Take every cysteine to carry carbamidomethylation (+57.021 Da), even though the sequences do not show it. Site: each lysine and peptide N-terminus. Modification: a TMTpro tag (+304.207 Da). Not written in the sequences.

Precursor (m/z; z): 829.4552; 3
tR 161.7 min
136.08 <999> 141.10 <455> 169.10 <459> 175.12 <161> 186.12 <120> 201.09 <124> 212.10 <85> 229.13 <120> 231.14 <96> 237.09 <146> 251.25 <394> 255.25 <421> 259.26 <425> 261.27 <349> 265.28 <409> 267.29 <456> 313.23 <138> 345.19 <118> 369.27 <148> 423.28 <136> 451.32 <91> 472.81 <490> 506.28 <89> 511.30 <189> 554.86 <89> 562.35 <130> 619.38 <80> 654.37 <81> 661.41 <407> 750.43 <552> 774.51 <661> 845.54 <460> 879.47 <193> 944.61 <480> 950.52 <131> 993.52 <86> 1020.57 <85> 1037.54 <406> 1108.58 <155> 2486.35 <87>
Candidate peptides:
#1 IGSVLAVYEAAASAEPAAPAPAR - 99%
Chemical formula: C105[13C]7H181N27[15N]2O34 | Calculated mass: 2485.3501 Da | Explained intensity: 53% | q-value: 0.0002 | Neutral mass: 2485.344 Da | Residues the ladder does not order: I1-S3, Y8-A11, P16-A18, P19-A22
Marked peaks:
| m/z | ion |
|---|---|
| 175.12 | y1 |
| 511.30 | y5 |
| 750.43 | y8 |
| 879.47 | y9 |
| 950.52 | y10 |
| 1037.54 | y11 |
| 1108.58 | y12 |
| 562.35 | b3 |
| 661.41 | b4 |
| 774.51 | b5 |
| 845.54 | b6 |
| 944.61 | b7 |
| 229.13 | y2-17 |
| 2486.35 | p |
| 169.10 | int(PA) |
| 201.09 | int(EA) |
| 136.08 | Y immonium |

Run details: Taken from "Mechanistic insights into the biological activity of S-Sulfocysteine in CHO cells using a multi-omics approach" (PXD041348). The origin of the sample is Cricetulus griseus. Experimental condition: run type: fraction series; strain: CHO-K1 GS; material: cells; extract: tryptic peptides, high pH reversed-phase fraction; fraction: fraction 3. For digestion, trypsin was used. The mass spectrometer used for acquisition was timsTOF Pro.